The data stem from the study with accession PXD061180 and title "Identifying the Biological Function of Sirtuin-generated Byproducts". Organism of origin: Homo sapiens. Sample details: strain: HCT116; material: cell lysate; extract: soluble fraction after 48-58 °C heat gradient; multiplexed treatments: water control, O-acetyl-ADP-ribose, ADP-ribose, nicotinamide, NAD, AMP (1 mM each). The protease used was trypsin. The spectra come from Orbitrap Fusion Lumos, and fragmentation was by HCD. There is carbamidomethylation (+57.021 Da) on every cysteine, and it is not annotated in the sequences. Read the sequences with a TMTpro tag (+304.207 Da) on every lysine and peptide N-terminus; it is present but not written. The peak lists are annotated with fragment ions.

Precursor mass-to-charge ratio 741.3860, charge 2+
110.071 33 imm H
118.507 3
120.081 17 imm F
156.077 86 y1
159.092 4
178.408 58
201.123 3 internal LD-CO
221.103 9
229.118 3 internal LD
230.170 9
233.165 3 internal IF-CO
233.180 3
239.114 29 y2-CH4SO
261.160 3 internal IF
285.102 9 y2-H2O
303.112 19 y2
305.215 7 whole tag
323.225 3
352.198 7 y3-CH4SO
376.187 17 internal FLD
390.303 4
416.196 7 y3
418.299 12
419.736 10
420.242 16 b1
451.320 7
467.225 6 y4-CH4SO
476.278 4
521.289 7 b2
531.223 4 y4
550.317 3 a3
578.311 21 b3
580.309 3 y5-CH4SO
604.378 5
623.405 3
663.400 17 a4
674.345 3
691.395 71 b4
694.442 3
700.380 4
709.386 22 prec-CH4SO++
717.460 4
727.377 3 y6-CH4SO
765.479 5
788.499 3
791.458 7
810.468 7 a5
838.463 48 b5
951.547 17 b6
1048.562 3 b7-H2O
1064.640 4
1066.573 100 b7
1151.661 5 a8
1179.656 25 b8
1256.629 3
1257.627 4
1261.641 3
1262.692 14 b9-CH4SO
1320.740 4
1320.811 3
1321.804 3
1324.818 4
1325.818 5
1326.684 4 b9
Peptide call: DTGIFLDLM(ox)H, probability 99%
Chemical formula: C60[13C]7H105N13[15N]2O20S
Precursor mass error: +1.2 ppm
Intensity explained: 76%
From protein: X-ray repair cross-complementing protein 6 (XRCC6, P12956)
Species: Homo sapiens
Observed mass: 1480.757 Da
Cleavage: one end was not made by the enzyme
Residues whose order the peaks leave open: none